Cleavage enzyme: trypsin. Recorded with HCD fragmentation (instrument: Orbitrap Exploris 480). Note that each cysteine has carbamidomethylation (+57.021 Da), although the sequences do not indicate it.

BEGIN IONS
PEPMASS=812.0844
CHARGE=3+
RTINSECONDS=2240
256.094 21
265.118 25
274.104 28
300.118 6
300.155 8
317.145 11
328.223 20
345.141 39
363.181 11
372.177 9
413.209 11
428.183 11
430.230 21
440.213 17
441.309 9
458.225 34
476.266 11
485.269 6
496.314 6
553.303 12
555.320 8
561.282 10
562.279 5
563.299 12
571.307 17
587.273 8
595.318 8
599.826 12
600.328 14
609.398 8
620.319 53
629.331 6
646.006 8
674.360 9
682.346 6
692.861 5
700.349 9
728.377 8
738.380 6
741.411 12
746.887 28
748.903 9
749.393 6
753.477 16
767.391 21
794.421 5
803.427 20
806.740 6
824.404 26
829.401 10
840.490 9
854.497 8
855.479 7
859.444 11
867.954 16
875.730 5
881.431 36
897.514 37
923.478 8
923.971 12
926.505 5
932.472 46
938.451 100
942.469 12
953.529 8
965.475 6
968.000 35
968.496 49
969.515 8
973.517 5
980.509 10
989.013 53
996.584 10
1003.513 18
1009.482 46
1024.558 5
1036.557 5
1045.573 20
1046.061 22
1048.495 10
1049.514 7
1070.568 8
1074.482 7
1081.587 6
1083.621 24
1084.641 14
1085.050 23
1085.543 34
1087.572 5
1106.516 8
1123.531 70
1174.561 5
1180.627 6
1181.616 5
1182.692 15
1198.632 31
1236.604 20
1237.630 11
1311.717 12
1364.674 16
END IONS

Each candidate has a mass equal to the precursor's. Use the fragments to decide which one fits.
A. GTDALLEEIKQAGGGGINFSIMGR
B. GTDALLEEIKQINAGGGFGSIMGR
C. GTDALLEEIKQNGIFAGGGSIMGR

Candidate B. Count the b and y ions that match: 24 for A, 31 for B and 23 for C.

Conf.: 99%
Marked peaks: 363.18 (y3), 476.27 (y4), 563.30 (y5), 620.32 (y6), 767.39 (y7), 824.40 (y8), 881.43 (y9), 938.45 (y10), 1009.48 (y11), 1123.53 (y12), 562.28 (y12^2), 1236.60 (y13), 1364.67 (y14), 746.89 (y15^2), 803.43 (y16^2), 867.95 (y17^2), 932.47 (y18^2), 989.01 (y19^2), 1045.57 (y20^2), 274.10 (b3), 345.14 (b4), 458.23 (b5), 571.31 (b6), 700.35 (b7), 829.40 (b8), 942.47 (b9), 1070.57 (b10), 1198.63 (b11), 599.83 (b11^2), 1311.72 (b12), 748.90 (b14^2), 1106.52 (y12-NH3), 738.38 (y15-NH3^2), 794.42 (y16-H2O^2), 859.44 (y17-NH3^2), 923.48 (y18-H2O^2), 923.97 (y18-NH3^2), 980.51 (y19-NH3^2), 256.09 (b3-H2O), 440.21 (b5-H2O), 553.30 (b6-H2O), 682.35 (b7-H2O), 1180.63 (b11-H2O), 1181.62 (b11-NH3), 317.15 (a4), 430.23 (a5), 300.16 (int(DAL)), 372.18 (int(LEE)), 600.33 (b11^2+i)
Another precursor seems to contribute: TLLLVSVGSPPASLLR (2+), giving 328.22 (b3), 441.31 (b4), 840.49 (y8), 897.51 (y9), 996.58 (y10), 1083.62 (y11), 1182.69 (y12)